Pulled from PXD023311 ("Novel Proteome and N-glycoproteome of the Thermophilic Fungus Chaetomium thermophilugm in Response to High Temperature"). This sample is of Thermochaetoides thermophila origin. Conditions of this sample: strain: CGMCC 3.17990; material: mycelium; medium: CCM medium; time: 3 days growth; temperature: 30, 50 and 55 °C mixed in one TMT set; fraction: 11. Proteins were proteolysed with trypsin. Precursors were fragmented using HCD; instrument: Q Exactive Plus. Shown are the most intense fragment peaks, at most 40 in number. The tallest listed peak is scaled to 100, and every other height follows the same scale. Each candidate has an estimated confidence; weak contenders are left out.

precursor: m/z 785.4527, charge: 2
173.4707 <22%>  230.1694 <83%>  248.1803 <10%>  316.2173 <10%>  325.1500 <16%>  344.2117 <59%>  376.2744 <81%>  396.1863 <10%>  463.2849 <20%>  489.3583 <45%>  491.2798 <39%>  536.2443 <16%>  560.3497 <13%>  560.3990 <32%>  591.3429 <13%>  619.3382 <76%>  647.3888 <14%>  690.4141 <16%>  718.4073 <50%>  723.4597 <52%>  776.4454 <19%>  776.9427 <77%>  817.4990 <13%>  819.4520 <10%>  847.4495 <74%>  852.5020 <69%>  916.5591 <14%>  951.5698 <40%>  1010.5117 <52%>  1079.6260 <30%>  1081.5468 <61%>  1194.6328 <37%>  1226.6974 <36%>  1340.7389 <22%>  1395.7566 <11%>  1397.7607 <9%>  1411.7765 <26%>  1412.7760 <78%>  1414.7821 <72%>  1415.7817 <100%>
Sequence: (+229.16)-NFQVEYALK(+229.16) (confident)
Elemental formula: C68[13C]8H118N14[15N]2O19 | Theoretical neutral mass: 1568.8968 Da | Backbone bonds with an ion: 8 of 8 | Observed mass: 1568.891 Da
Assignments: 230.1694 = cleaved tag | 316.2173 = a1 | 344.2117 = b1 | 376.2744 = y1 | 463.2849 = a2 | 489.3583 = y2 | 491.2798 = b2 | 560.3990 = y3 | 591.3429 = a3 | 619.3382 = b3 | 690.4141 = a4 | 718.4073 = b4 | 723.4597 = y4 | 776.4454 = precursor-H2O++ | 776.9427 = precursor-NH3++ | 819.4520 = a5 | 847.4495 = b5 | 852.5020 = y5 | 951.5698 = y6 | 1010.5117 = b6 | 1079.6260 = y7 | 1081.5468 = b7 | 1194.6328 = b8 | 1226.6974 = y8